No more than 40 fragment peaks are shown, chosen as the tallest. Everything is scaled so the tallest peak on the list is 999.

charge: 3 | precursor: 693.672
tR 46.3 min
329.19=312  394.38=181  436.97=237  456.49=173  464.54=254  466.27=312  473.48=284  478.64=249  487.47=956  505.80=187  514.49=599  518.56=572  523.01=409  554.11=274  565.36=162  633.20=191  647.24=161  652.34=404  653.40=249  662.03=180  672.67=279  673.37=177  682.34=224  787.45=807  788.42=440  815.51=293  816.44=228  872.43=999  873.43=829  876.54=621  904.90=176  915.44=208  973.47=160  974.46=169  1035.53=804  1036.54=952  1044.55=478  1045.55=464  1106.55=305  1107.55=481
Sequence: (tmt)-QGSGNNWAYGYSVHGPR
Match probability: 99%
Mods: a TMT 6/10/11-plex tag on the N-terminus
Chemical formula: C89[13C]4H132N27[15N]O27
Calculated monoisotopic mass: 2077.9921 Da
Source protein: Tubulin delta chain (TUBD1, Q9UJT1)
Residues: 98-114
Annotation: y3 (329.19) | b6^2 (394.38) | y8^2 (436.97) | y4 (466.27) | y9^2 (518.56) | b8^2 (523.01) | y10^2 (554.11) | y5 (565.36) | b10^2 (633.20) | y11^2 (647.24) | y6 (652.34) | b5 (673.37) | b6 (787.45) | b6+i (788.42) | y7 (815.51) | y8 (872.43) | b15^2 (904.90) | b7 (973.47) | y9 (1035.53) | b8 (1044.55) | y10 (1106.55)

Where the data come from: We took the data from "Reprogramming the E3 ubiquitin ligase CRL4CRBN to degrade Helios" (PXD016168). Sample origin: Homo sapiens. Experimental condition: run type: fraction series; strain: Jurkat; material: cells; health: T-cell acute lymphoblastic leukemia cell line; time: 4 hours; tmt channels: vehicle (DMSO) x3, ALV1 1 µM, ALV2 1 µM; fraction: 7. The digesting enzyme was trypsin. These are CID spectra acquired on Orbitrap Fusion Lumos. Fragment tolerance: 0.5 m/z.